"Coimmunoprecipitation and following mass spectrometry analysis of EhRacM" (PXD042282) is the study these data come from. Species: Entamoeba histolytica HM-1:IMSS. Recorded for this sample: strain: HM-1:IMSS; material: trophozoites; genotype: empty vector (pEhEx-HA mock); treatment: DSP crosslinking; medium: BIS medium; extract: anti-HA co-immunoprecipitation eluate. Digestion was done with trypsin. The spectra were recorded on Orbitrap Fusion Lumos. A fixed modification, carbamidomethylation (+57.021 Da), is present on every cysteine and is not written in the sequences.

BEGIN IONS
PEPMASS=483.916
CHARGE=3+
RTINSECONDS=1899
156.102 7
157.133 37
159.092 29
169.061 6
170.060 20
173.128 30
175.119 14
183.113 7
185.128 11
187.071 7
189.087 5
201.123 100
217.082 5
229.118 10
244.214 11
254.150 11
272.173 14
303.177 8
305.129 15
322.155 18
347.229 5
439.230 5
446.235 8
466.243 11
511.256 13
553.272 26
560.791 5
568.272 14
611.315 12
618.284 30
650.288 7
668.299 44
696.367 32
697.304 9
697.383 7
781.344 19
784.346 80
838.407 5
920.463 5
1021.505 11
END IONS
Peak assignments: 201.123: a2, 229.118: b2, 347.229: y3, 511.256: y9^2+, 560.791: y10^2+, 611.315: y11^2+, 696.367: y6, 920.463: y8, 1021.505: y9
Peptide: DITVTSHPHDSIK (99%)
Molecular formula: C62H100N18O22
Calculated monoisotopic mass: 1448.7260 Da
Explained intensity: 27%
Bonds covered: 6 of 12
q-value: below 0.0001
Source protein: adenylyl-sulfate kinase (EHI_179080, C4LUW9)
Protein's organism: Entamoeba histolytica
Neutral mass: 1448.726 Da